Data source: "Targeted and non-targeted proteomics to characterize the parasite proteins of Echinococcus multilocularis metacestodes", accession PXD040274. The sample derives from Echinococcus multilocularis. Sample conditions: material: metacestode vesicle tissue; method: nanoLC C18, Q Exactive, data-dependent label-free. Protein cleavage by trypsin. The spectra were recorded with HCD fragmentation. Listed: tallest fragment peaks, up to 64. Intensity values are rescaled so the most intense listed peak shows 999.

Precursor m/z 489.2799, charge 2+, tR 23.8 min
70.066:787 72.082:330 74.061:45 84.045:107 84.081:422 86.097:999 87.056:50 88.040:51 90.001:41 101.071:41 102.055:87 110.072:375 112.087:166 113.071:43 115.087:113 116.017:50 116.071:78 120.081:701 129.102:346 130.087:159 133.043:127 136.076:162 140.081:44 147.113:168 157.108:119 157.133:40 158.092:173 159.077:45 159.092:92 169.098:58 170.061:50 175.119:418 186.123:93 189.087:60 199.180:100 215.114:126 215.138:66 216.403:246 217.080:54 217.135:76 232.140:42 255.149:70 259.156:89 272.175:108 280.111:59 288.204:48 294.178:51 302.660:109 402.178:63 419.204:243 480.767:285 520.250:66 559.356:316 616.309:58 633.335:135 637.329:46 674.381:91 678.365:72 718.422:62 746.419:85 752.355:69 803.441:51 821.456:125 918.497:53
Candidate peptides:
1. RFDTLIGR | 0.99
Modified residues: none
Formula: C43H72N14O12
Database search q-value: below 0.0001
Protein's organism: Echinococcus multilocularis
Assigned peaks: imm. L/I 86.097, imm. F 120.081, y(1) 175.119, y(5) 559.356, prec-NH3^2+ 480.767, b(3) 419.204, y(1)-NH3 158.092, imm. R-NH3 112.087, b(5) 633.335, y(2)-NH3 215.114, y(7) 821.456, y(1)-H2O 157.108, y(6) 674.381, b(6) 746.419, b(4) 520.250, internal TL 215.138, b(3)-NH3 402.178, a(6) 718.422, internal DT-CO 189.087, b(5)-NH3 616.309, internal DT 217.080, b(7) 803.441, imm. D 88.040, imm. T 74.061, y(2) 232.140